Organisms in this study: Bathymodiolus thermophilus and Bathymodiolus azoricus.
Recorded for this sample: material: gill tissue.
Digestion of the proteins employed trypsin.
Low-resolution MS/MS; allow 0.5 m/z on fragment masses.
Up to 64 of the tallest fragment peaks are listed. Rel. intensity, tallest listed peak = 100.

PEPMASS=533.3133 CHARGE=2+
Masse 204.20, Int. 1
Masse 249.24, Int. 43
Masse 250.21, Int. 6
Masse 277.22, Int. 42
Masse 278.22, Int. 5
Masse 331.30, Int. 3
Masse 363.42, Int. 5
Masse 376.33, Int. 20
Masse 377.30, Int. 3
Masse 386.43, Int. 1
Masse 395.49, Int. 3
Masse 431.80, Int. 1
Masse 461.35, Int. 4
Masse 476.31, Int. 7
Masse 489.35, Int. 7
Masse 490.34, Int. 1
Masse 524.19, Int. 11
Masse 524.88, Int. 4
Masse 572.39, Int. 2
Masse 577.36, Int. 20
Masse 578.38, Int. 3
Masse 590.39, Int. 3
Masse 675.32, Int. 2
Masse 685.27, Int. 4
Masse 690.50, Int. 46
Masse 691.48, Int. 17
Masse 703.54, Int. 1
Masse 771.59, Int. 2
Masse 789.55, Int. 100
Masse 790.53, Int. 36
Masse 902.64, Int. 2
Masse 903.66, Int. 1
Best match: YLVLTLTDK [almost certain]
Mods: none | Precursor error: +0.3 ppm | Intensity explained: 92% | Cleavages seen: 5 of 8 | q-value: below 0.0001 | Residues the ladder does not order: Y1-L2, T7-K9
Annotated peaks: 249.24 (a2) | 277.22 (b2) | 363.42 (y3) | 376.33 (b3) | 377.30 (b3 isotope) | 395.49 (y7^2) | 461.35 (a4) | 476.31 (y4) | 489.35 (b4) | 490.34 (b4 isotope) | 524.19 (precursor-H2O^2) | 572.39 (b5-H2O) | 577.36 (y5) | 578.38 (y5 isotope) | 590.39 (b5) | 690.50 (y6) | 691.48 (y6 isotope) | 703.54 (b6) | 789.55 (y7) | 790.53 (y7 isotope)